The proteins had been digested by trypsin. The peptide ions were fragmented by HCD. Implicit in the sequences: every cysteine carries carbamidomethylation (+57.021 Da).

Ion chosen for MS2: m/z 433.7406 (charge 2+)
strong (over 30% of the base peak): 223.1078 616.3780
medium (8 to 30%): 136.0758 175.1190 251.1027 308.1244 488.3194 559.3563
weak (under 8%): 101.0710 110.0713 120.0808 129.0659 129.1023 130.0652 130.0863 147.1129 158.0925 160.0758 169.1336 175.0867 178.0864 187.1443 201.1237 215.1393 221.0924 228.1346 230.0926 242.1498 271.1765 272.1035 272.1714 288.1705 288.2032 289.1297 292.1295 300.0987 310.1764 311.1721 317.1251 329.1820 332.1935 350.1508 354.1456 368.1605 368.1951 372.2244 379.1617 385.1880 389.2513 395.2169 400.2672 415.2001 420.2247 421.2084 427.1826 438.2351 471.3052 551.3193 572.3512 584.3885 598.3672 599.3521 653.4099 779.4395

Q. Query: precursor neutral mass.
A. The neutral mass is 865.467 Da, from (m/z − 1.00728) × 2.

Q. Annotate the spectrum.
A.
* 101.07 = internal GA-CO
* 129.07 = internal GA
* 136.08 = Y immonium
* 158.09 = y1-NH3
* 175.12 = y1
* 187.14 = internal TL-CO
* 201.12 = internal VT
* 215.14 = internal TL
* 221.09 = internal YG
* 223.11 = a2
* 228.13 = internal GAV
* 251.10 = b2
* 271.18 = y2-NH3
* 288.20 = y2
* 292.13 = internal YGA
* 308.12 = b3
* 329.18 = internal GAVT
* 372.22 = y3-NH3
* 379.16 = b4
* 389.25 = y3
* 488.32 = y4
* 559.36 = y5
* 598.37 = y6-H2O
* 599.35 = y6-NH3
* 616.38 = y6
* 779.44 = y7

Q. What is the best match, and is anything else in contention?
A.
* SYGAVTLR (confident, 99%)

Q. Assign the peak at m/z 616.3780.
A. Ion: y6. m/z: 616.3780. Corresponds to the last 6 residues (GAVTLR), charge 1+.